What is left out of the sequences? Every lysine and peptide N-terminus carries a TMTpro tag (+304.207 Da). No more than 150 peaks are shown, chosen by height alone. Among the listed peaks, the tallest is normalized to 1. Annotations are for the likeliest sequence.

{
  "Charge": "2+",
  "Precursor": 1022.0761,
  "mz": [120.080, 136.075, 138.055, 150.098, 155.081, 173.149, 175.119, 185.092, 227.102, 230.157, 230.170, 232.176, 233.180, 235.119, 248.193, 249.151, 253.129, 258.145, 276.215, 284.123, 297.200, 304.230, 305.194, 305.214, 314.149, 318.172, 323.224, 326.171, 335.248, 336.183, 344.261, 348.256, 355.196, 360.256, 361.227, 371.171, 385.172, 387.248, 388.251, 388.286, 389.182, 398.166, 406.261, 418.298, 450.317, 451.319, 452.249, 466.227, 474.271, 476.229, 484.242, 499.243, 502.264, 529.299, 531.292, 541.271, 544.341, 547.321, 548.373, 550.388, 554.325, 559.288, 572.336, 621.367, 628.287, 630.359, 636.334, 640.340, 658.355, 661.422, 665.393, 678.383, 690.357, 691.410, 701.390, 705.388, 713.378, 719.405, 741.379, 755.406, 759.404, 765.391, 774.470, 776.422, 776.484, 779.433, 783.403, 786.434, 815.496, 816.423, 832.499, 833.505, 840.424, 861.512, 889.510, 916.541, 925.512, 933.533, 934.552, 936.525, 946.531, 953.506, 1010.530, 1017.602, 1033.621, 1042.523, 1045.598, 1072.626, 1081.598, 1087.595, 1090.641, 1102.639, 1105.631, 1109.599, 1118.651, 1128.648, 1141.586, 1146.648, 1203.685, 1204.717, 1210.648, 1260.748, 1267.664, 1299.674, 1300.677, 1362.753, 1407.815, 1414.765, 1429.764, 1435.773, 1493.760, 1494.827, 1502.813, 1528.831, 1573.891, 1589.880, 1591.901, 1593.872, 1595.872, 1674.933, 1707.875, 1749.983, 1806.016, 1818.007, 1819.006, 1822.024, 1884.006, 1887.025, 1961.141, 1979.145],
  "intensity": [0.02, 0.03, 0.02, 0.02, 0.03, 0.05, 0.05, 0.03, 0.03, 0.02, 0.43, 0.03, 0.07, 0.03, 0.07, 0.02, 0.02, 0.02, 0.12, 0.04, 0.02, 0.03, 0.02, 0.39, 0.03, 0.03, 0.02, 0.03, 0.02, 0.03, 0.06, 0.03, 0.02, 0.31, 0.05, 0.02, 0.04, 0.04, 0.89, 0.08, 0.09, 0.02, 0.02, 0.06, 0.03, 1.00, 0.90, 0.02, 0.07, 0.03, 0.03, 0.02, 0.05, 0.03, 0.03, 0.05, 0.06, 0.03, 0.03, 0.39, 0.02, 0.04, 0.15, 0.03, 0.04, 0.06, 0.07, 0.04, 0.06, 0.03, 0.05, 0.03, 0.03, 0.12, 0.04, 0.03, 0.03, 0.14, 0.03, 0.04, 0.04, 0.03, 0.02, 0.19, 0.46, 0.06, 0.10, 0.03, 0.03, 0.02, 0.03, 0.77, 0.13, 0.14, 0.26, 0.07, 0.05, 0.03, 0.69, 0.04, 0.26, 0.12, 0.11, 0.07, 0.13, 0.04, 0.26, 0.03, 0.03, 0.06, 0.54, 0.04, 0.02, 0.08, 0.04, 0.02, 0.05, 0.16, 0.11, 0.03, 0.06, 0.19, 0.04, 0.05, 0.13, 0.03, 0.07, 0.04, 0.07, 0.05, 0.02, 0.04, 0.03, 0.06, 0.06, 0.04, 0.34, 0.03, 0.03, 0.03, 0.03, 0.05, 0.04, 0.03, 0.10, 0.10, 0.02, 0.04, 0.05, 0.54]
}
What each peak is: 451.319 is y1 +K | 550.388 is y2 +V | 776.484 is y4 +PE | 833.505 is y5 +G | 934.552 is y6 +T | 1033.621 is y7 +V | 1090.641 is y8 +G | 1260.748 is y10 +GI | 1407.815 is y11 +F | 1591.901 is y13 +PS | 452.249 is b1 +M[+15.9949] | 636.334 is b3 +PS | 783.403 is b4 +F | 840.424 is b5 +G | 953.506 is b6 +I | 1010.530 is b7 +G | 1109.599 is b8 +V | 1210.648 is b9 +T | 1267.664 is b10 +G | 1493.760 is b12 +PE | 661.422 is y3-H2O | 815.496 is y5-H2O | 916.541 is y6-H2O | 1072.626 is y8-H2O | 1573.891 is y13-H2O | 531.292 is b2-H2O | 572.336 is b3-CH4SO | 719.405 is b4-CH4SO | 765.391 is b4-H2O | 776.422 is b5-CH4SO | 889.510 is b6-CH4SO | 946.531 is b7-CH4SO | 1045.598 is b8-CH4SO | 1146.648 is b9-CH4SO | 1429.764 is b12-CH4SO | 1528.831 is b13-CH4SO | 755.406 is a4 | 925.512 is a6 | 1081.598 is a8 | 155.081 is int(GP) | 185.092 is int(PS) | 227.102 is int(PE) | 258.145 is int(GVT) | 284.123 is int(GPE) | 326.171 is int(PEV) | 355.196 is int(VTGP) | 385.172 is int(TGPE) | 389.182 is int(PSFG) | 502.264 is int(PSFGI) | 559.288 is int(PSFGIG) | 120.080 is immonium F | 305.214 is cleaved tag
Possible sequences:
- M[+15.9949]PSFGIGVTGPEVK, probability 99%
Modifications: oxidation on M1 | Explained intensity: 59% | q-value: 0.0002 | From protein: Periaxin (Prx, A0A5F8MQ58) | Organism: Mus musculus | Neutral mass: 2042.138 Da | Stretches of unproven order: P2-S3, P11-E12

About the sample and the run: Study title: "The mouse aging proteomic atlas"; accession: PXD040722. The biological source of the sample is Mus musculus. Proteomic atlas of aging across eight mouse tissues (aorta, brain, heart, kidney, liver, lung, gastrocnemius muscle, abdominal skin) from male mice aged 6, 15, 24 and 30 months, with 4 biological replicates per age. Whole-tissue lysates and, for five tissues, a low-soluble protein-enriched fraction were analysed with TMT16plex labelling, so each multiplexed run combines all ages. The sample: strain: C57BL/6J; genotype: wild type; mixed in run: ages 6, 15, 24 and 30 months. The protein sample was treated with trypsin for digestion. Acquisition instrument: Orbitrap Fusion Lumos.